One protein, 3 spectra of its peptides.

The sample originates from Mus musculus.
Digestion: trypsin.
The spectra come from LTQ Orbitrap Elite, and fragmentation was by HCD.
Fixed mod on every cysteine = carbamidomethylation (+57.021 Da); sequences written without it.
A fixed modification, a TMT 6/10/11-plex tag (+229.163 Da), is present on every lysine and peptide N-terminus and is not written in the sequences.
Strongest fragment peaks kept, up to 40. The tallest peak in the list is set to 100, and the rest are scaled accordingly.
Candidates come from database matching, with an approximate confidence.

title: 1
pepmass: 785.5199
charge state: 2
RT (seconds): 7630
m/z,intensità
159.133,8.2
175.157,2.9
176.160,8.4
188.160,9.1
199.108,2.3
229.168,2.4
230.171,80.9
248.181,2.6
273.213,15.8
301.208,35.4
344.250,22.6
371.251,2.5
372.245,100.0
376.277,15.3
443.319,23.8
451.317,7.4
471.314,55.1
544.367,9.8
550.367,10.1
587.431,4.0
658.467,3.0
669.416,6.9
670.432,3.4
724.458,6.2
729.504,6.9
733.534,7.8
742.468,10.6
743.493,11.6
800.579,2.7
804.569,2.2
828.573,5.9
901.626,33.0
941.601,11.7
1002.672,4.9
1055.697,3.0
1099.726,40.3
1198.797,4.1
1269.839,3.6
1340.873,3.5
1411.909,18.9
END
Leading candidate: AAVPTPAKK
Reliability: secure, 99%
Interpreted peaks: 376.277 y(1); 733.534 y(2); 804.569 y(3); 901.626 y(4); 451.317 y(4)^2; 1002.672 y(5); 1099.726 y(6); 550.367 y(6)^2; 1198.797 y(7); 1269.839 y(8); 301.208 b(1); 372.245 b(2); 471.314 b(3); 669.416 b(5); 273.213 a(1); 344.250 a(2); 443.319 a(3); 199.108 int PT; 724.458 int PTPAK; 230.171 whole tag

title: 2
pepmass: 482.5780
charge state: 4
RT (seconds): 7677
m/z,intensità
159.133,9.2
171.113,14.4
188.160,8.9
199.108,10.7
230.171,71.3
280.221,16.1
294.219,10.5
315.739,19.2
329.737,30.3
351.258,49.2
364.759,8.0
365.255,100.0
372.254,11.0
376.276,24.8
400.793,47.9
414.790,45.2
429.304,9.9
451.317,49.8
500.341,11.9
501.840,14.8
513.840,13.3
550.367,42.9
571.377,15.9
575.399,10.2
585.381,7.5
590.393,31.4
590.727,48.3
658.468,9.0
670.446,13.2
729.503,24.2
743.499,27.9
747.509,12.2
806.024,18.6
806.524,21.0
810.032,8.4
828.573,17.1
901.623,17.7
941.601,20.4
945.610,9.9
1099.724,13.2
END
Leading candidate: KAAVPTPAKK
Reliability: secure, 99%
Interpreted peaks: 376.276 y(1); 901.623 y(4); 451.317 y(4)^2; 501.840 y(5)^2; 1099.724 y(6); 550.367 y(6)^2; 294.219 b(1)^2; 658.468 b(2); 329.737 b(2)^2; 729.503 b(3); 365.255 b(3)^2; 828.573 b(4); 414.790 b(4)^2; 513.840 b(6)^2; 171.113 int AV; 199.108 int PT; 429.304 int AK; 230.171 whole tag

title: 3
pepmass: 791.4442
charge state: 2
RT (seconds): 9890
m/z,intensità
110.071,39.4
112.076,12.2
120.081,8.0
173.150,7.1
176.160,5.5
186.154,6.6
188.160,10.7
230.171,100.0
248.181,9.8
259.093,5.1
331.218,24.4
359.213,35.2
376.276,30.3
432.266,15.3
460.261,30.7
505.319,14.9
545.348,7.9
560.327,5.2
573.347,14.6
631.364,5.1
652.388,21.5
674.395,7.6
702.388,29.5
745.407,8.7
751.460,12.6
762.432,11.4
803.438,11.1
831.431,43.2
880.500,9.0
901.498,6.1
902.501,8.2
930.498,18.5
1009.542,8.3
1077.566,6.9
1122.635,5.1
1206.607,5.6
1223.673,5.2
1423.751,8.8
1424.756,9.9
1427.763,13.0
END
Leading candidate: ETLEEVFEK
Reliability: secure, 99%
Interpreted peaks: 376.276 y(1); 505.319 y(2); 652.388 y(3); 751.460 y(4); 880.500 y(5); 1009.542 y(6); 1122.635 y(7); 1223.673 y(8); 359.213 b(1); 460.261 b(2); 573.347 b(3); 702.388 b(4); 831.431 b(5); 930.498 b(6); 1077.566 b(7); 1206.607 b(8); 331.218 a(1); 432.266 a(2); 545.348 a(3); 674.395 a(4); 803.438 a(5); 902.501 a(6); 259.093 int EE; 120.081 imm F; 230.171 whole tag

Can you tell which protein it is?
Nucleolin (Ncl, P09405).

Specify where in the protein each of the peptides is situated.
KAAVPTPAKK (71-80), AAVPTPAKK (72-80), ETLEEVFEK (501-509).

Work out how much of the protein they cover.
19 of 707 amino acid residues (3%).